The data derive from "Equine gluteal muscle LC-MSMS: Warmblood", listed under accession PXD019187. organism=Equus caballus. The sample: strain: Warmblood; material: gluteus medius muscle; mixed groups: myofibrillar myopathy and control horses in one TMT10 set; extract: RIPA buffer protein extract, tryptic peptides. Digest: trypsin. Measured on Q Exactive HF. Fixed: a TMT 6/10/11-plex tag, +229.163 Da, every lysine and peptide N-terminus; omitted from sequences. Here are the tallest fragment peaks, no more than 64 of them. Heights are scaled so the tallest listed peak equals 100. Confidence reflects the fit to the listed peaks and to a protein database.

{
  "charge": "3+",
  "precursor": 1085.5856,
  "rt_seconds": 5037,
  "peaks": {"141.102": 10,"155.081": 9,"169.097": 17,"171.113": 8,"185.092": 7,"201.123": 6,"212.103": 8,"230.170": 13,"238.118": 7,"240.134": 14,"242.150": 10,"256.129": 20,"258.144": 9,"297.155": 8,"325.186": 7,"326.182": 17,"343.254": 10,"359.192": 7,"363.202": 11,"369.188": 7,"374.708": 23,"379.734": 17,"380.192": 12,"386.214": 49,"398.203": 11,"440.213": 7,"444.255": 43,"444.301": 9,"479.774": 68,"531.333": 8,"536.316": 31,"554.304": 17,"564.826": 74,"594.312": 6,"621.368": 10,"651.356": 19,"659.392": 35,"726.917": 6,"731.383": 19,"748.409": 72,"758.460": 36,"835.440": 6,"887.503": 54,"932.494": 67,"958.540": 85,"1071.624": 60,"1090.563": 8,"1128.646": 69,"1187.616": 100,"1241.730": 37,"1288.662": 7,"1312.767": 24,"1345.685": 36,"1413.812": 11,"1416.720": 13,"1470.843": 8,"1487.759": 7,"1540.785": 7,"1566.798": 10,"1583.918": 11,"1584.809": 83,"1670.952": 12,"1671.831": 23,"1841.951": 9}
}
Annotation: y13 at 1187.616; b7 at 958.540; y18 at 1584.809; y8 at 748.409; b9 at 1128.646; y10 at 932.494; b8 at 1071.624; b6 at 887.503; y4 at 386.214; b10 at 1241.730; b5 at 758.460; y15 at 1345.685; b4 at 659.392; b11 at 1312.767; y8^2 at 374.708; y19 at 1671.831; int SPA at 256.129; y8-NH3 at 731.383; y7 at 651.356; int PA at 169.097; y7^2 at 326.182; y6 at 554.304; int PAA at 240.134; whole tag at 230.170; y16 at 1416.720; b15 at 1670.952; int PAPGG at 380.192; b12 at 1413.812; b14 at 1583.918; int PPPA at 363.202; int PAAGT at 398.203; b1 at 343.254; y18-H2O at 1566.798; int ALG at 242.150; int PA-CO at 141.102; y21 at 1841.951; int PG at 155.081; int GLS at 258.144; b2 at 444.301; y12 at 1090.563; b13 at 1470.843; int PGG at 212.103; b3 at 531.333; int LG at 171.113; int PAAG at 297.155; int SPA-H2O at 238.118; int SP at 185.092; y14 at 1288.662; y4-NH3 at 369.188; int PGTPS at 440.213; int TGLS at 359.192; y17 at 1487.759; y13^2 at 594.312; y9 at 835.440; int LS at 201.123
ID: LTSQVEALGLATGLSPAAGTPGTPSPPPAPGGR
Reliability: 0.99
Alternative assignments: n/a
Modifications: only the fixed ones
Formula: C140[13C]4H237N38[15N]O46
Share of listed intensity explained: 83%
Cleavages seen: 27 of 32
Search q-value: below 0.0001
Protein: Smoothelin like 2 (SMTNL2, A0A3Q2H2M7)
Order taken from the database: G22-T23, P28-A29, P30-R33